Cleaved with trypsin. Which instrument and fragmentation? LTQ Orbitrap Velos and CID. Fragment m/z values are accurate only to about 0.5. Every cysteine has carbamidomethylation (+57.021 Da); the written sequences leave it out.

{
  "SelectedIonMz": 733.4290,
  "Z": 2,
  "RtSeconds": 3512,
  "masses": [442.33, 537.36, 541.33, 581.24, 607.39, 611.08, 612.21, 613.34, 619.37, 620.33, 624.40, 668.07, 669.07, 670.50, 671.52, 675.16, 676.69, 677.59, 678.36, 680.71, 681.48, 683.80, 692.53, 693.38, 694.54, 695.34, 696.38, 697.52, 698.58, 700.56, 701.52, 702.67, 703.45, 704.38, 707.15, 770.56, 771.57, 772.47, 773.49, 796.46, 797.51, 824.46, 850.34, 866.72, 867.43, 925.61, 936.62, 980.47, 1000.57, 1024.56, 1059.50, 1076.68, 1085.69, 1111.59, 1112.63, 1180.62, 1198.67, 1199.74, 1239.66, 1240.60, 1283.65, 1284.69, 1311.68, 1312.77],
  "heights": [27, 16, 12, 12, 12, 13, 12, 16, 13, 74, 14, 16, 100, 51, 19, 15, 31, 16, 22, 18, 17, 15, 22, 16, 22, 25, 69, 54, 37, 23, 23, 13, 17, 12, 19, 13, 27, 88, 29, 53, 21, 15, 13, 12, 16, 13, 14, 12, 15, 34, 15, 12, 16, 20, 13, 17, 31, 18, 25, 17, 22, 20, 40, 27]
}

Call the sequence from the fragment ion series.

Precursor neutral mass is 1464.843 Da (m/z 733.4290, charge state 2+).

y series, C-terminal end first, starting from the mass of water plus a proton (19.018):
y(n) 442.33: +423.31 = an unassigned stretch
y(n) 541.33: +99.00 = V
y(n) 796.46: +255.13 = a gap consistent with R + V
y(n) 1076.68: +280.22 = an unassigned stretch
y(n) 1239.66: +162.98 = Y
From the last y ion to the whole peptide (MH+): 226.19 = a gap consistent with E + P, or L/I + L/I

Take a proton (1.007) as the start and read the b series from the N-terminus:
b(n) 670.50: +669.49 = an unassigned stretch
b(n) 824.46: +153.96 = a gap consistent with G + P
b(n) 925.61: +101.15 = T
b(n) 1024.56: +98.95 = V
b(n) 1111.59: +87.03 = S
b(n) 1198.67: +87.08 = S
b(n) 1311.68: +113.01 = L/I
Step from the last b ion to MH+ less water: 136.16 = an unassigned stretch

Result: [gap 226.19]Y[gap 280.22][gap 153.96]TVSSL[gap 136.16], incomplete where a mass is shown. L stands for leucine or isoleucine, which have the same mass.

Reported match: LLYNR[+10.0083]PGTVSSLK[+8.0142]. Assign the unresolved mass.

226.19 Da is LL, whose residues add up to 226.168.
280.22 Da is NR[+10.0083], whose residues add up to 280.152.
153.96 Da is PG, whose residues add up to 154.074.
136.16 Da is K[+8.0142], whose residues add up to 136.109.
The whole peptide comes to 1464.842 Da, against 1464.843 measured.

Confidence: high
Interpreted peaks:
442.33 → y4
541.33 → y5
620.33 → y11(2+)
624.40 → y6-H2O
670.50 → b5
671.52 → b5 isotope
676.69 → y12(2+)
796.46 → y8
797.51 → y8 isotope
824.46 → b7
925.61 → b8
1024.56 → b9
1076.68 → y10
1111.59 → b10
1112.63 → b10 isotope
1180.62 → b11-H2O
1198.67 → b11
1199.74 → b11 isotope
1239.66 → y11
1240.60 → y11 isotope
1311.68 → b12
1312.77 → b12 isotope